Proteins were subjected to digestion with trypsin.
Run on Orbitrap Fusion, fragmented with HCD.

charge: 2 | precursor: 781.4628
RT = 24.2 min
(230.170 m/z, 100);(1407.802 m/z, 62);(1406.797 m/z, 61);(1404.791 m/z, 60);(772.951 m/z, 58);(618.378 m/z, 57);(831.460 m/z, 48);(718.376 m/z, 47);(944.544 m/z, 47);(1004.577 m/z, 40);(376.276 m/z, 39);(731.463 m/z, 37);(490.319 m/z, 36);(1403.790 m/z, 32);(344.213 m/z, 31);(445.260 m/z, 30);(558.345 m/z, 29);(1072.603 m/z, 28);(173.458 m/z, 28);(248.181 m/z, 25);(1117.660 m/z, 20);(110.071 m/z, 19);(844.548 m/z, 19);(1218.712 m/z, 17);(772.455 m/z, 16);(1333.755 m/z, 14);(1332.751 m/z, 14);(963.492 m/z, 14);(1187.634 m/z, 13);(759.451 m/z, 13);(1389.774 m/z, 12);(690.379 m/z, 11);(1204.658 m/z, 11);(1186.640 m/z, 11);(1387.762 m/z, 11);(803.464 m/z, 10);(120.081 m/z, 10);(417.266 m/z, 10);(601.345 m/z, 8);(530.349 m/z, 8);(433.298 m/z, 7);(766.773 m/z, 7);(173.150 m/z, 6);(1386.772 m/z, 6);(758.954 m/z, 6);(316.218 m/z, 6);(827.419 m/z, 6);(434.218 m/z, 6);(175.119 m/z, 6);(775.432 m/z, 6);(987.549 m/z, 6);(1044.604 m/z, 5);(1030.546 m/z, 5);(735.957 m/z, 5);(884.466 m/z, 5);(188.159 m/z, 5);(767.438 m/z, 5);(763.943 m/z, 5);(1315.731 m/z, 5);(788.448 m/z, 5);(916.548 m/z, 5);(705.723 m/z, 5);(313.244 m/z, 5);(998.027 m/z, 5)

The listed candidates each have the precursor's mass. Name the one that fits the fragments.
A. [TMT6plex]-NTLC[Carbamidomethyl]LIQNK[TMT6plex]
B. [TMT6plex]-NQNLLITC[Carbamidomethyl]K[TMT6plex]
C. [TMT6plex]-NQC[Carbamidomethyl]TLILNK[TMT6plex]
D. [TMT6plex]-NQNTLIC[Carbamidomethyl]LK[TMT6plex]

A fits best. Number of matched b and y ions: 16 for A, 4 for B, 6 for C and 4 for D.

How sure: 99%
Labelled peaks: 230.170 is intact tag, 772.951 is precursor-NH3++, 618.378 is y3+, 831.460 is b5+, 718.376 is b4+, 944.544 is b6+, 1004.577 is y6+, 376.276 is y1+, 731.463 is y4+, 490.319 is y2+, 344.213 is b1+, 445.260 is b2+, 558.345 is b3+, 1072.603 is b7+, 1117.660 is y7+, 844.548 is y5+, 1218.712 is y8+, 772.455 is precursor-H2O++, 1187.634 is b8+ isotope, 690.379 is a4+, 1186.640 is b8+, 803.464 is a5+, 417.266 is a2+, 601.345 is y3-NH3+, 530.349 is a3+, 316.218 is a1+, 987.549 is y6-NH3+, 1044.604 is a7+, 916.548 is a6+